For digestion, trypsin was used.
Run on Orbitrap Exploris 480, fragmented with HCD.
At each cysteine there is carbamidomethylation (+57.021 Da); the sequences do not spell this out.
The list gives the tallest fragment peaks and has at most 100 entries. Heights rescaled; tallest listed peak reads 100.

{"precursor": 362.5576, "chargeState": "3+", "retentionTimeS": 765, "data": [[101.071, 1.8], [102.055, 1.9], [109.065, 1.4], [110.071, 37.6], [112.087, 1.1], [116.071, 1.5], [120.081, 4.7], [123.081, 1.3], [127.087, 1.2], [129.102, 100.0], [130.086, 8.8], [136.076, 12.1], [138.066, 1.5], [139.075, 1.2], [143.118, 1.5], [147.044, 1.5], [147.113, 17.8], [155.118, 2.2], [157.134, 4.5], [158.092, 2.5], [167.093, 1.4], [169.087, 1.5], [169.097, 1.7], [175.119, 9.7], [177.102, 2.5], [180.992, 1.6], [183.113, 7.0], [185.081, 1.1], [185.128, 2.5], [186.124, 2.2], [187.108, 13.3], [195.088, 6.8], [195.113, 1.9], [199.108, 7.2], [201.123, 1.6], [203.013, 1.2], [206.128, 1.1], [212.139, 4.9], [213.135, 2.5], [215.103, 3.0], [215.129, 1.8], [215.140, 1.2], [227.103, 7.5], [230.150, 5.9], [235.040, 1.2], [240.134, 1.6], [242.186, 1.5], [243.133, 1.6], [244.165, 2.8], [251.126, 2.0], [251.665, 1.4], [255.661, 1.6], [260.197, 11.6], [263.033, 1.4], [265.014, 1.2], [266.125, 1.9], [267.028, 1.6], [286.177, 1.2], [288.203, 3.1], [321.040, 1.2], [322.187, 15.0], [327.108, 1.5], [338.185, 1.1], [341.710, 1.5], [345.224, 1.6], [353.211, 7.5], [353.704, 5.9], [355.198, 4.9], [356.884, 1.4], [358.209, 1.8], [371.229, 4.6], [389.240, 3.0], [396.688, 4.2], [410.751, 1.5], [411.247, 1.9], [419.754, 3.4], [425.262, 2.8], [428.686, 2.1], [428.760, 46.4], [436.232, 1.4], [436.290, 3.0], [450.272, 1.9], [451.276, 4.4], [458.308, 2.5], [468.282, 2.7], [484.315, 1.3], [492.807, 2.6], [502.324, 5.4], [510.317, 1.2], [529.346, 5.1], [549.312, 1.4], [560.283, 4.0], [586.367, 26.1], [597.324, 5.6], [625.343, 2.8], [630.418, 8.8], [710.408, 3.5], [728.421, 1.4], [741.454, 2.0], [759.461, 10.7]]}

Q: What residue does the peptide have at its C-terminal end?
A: It is lysine (K).

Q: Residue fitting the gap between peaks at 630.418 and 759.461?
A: The two peaks differ by 129.043; this matches glutamate (E), residue mass 129.043.

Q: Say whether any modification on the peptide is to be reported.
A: No modification to report.

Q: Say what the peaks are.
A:
* 102.055 = immonium E
* 129.102 = y1-H2O
* 130.086 = y1-NH3
* 147.113 = y1
* 212.139 = b2-H2O
* 230.150 = b2
* 242.186 = y2-H2O
* 251.665 = y4++
* 260.197 = y2
* 286.177 = y7+++
* 355.198 = internal KPE
* 356.884 = precursor-NH3+++
* 371.229 = y3-H2O
* 389.240 = y3
* 419.754 = y7-H2O++
* 428.760 = y7++
* 468.282 = internal PEKL
* 484.315 = y4-H2O
* 492.807 = y8++
* 502.324 = y4
* 597.324 = internal PEKLE
* 630.418 = y5
* 710.408 = internal PEKLEL
* 741.454 = y6-H2O
* 759.461 = y6

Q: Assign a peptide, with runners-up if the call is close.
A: TKPEKLELK [0.99]